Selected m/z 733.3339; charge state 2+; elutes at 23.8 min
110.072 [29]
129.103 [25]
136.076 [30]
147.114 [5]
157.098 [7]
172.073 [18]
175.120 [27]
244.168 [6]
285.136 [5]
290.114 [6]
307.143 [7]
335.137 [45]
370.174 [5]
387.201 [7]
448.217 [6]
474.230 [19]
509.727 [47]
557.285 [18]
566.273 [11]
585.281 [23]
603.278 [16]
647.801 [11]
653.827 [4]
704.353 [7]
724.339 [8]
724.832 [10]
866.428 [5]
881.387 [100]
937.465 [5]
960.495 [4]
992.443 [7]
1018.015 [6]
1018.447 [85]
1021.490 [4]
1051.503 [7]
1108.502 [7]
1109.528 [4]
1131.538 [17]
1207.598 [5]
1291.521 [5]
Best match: GNYLHFMESPDR
Probability correct: 0.99
Other candidates: nothing close
Mass error: +5.2 ppm; Explained intensity: 80%; Backbone bonds with an ion: 8 of 11; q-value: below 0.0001; Protein: Oligopeptidase F (DEACI_1797, A0A8S0WN92); Position in protein: 200-211; Species: Acididesulfobacillus acetoxydans; Neutral mass: 1464.653 Da; Residues the ladder does not order: G1-N2, F6-M7, P10-D11
Interpreted peaks: y1 +R 175.120, y3 +PD 387.201, y4 +S 474.230, y5 +E 603.278, y7 +FM 881.387, y8 +H 1018.447, y8++ 509.727, y9 +L 1131.538, y9++ 566.273, y10++ +Y 647.801, b2 +GN 172.073, b3 +Y 335.137, b4 +L 448.217, b5 +H 585.281, b8 +FME 992.443, y3-NH3 370.174, a3 307.143, a5 557.285, int(HF) 285.136, Imm-H 110.072, Imm-Y 136.076

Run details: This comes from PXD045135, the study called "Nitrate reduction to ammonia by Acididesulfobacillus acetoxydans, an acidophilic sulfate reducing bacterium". The sample material stems from Acididesulfobacillus acetoxydans. Sample details: strain: DSM 29876; material: cells; medium: anoxic basal medium with glycerol and yeast extract; time: mid-exponential phase; treatment: nitrate as electron acceptor (20 mM nitrate). Proteolytic enzyme: trypsin. Recorded with HCD fragmentation (instrument: Orbitrap Exploris 480).